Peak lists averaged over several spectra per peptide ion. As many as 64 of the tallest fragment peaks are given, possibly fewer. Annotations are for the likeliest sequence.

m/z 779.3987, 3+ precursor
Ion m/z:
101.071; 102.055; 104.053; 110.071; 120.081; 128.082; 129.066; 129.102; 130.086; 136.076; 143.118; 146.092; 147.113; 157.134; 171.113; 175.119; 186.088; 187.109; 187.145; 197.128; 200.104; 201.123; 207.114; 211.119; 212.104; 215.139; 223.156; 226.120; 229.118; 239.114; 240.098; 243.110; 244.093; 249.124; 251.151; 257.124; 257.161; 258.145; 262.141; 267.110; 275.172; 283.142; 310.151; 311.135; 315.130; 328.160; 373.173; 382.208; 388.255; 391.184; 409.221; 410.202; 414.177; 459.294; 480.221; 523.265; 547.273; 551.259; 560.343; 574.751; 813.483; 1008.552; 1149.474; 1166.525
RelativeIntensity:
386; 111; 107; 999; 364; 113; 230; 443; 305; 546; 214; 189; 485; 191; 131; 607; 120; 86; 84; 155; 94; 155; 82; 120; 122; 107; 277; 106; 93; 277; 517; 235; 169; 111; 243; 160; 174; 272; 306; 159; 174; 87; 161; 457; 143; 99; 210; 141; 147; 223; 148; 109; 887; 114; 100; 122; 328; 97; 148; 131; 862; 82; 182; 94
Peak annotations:
101.071  a1
129.102  y1-H2O
130.086  y1-NH3
147.113  y1
239.114  b2-H2O
240.098  b2-NH3
257.124  b2
257.161  y2-H2O
258.145  y2-NH3
275.172  y2
310.151  b3-H2O
311.135  b3-NH3
328.160  b3
388.255  y3
409.221  b4-H2O
410.202  b4-NH3
459.294  y4
523.265  b5-H2O
560.343  y5
1149.474  b11-NH3
1166.525  b11
Sequence: QQAVNQTATSDALANQLTALQK with a sodium ion in place of a proton (+21.982 Da) (unlocalised)
Confidence: high, 90%
Protein match: Protein HemX (hemX, P09127)

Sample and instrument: Sample from Escherichia coli. For these spectra the fragmentation method was HCD.